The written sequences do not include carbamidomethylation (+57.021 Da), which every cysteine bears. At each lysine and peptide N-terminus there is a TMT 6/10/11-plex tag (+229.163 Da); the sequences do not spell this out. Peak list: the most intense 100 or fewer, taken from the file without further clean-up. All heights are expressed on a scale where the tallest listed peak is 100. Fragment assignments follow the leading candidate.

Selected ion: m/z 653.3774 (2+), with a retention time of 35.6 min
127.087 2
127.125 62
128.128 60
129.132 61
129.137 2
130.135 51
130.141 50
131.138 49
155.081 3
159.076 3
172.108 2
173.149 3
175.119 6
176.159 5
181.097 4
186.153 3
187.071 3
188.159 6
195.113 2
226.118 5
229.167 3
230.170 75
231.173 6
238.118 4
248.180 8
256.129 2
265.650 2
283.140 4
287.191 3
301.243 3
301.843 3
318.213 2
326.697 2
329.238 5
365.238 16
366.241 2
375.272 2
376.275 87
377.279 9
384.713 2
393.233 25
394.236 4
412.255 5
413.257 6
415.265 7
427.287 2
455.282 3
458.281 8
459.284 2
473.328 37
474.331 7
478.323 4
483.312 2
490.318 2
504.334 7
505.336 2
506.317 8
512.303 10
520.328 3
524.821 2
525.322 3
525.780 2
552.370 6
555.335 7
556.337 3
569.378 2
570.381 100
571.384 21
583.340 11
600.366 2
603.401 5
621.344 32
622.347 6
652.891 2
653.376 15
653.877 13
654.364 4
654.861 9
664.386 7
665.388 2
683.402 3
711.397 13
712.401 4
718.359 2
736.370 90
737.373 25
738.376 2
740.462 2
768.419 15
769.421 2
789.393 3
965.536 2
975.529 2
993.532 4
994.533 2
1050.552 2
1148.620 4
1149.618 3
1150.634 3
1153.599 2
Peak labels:
376.275	y1
473.328	y2
570.381	y3
393.233	b1
506.317	b2
621.344	b3
736.370	b4
552.370	y3-H2O
718.359	b4-H2O
365.238	a1
478.323	a2
653.376	precursor++
195.113	internal PP
230.170	whole tag
127.125	tag reporter
128.128	tag reporter
129.132	tag reporter
129.137	tag reporter
130.135	tag reporter
130.141	tag reporter
131.138	tag reporter
231.173	whole tag isotope
366.241	a1 isotope
377.279	y1 isotope
394.236	b1 isotope
474.331	y2 isotope
571.384	y3 isotope
622.347	b3 isotope
653.877	precursor++ isotope
737.373	b4 isotope
738.376	b4 2nd isotope
Peptide: YLDDPPK
Estimated probability: 98%
Modifications: only the fixed ones
Elemental formula: C55[13C]8H98N10[15N]2O17
Calculated mass: 1304.7382 Da
Intensity explained: 77%
Backbone bonds with an ion: 6 of 6
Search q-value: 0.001
Protein: Metalloprotease (A0A0E3IRT4)
Observed mass: 1304.740 Da
Residues the ladder does not order: none

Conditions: Organism of origin: Haliotis discus hannai. The study asks why abalone movement behaviour differs between day and night. Cerebral ganglia of Haliotis discus hannai were collected at midnight (group D) and noon (group L) and compared by TMT quantitative proteomics; the labelled peptide mix was fractionated into 10 fractions, each run once. Sample conditions: run type: fraction series; material: cerebral ganglion; time of day: 00:00 (group D) and 12:00 (group L) mixed in TMT set. The protease used was trypsin. Acquisition: HCD on LTQ FT.